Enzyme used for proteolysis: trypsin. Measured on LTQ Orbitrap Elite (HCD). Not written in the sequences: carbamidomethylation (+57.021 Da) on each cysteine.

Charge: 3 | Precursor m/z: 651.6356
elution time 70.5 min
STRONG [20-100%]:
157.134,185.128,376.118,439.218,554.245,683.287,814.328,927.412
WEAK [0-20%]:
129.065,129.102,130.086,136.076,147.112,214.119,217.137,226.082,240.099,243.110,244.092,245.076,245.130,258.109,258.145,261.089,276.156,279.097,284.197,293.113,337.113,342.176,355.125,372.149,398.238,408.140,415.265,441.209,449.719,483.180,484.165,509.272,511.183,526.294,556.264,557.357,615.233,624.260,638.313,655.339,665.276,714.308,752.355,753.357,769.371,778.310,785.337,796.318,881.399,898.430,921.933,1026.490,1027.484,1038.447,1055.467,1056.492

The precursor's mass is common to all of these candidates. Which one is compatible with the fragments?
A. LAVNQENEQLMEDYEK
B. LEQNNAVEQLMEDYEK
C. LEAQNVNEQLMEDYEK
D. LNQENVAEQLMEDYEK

Final answer: A, LAVNQENEQLMEDYEK. Counting the matched b and y ions gives 17 for A, 11 for B, 13 for C and 11 for D.

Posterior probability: 99%
Fragment ions:
129.102  y1-H2O
130.086  y1-NH3
136.076  imm(Y)
147.112  y1
157.134  a2
185.128  b2
214.119  internal VN
217.137  internal LM-CO
226.082  internal EN-H2O
240.099  internal QE-H2O
243.110  internal NQ
244.092  internal EN
245.076  internal ED
245.130  internal LM
258.109  internal QE
258.145  y2-H2O
261.089  internal ME
276.156  y2
279.097  internal DY
284.197  b3
293.113  internal YE
342.176  internal VNQ
372.149  internal NQE
376.118  internal MED
398.238  b4
408.140  internal EDY
439.218  y3
509.272  b5-NH3
526.294  b5
554.245  y4
638.313  b6-NH3
655.339  b6
665.276  y5-H2O
683.287  y5
714.308  y11^2
752.355  b7-NH3
769.371  b7
796.318  y6-H2O
814.328  y6
881.399  b8-NH3
898.430  b8
927.412  y7
1026.490  b9
1038.447  y8-NH3
1055.467  y8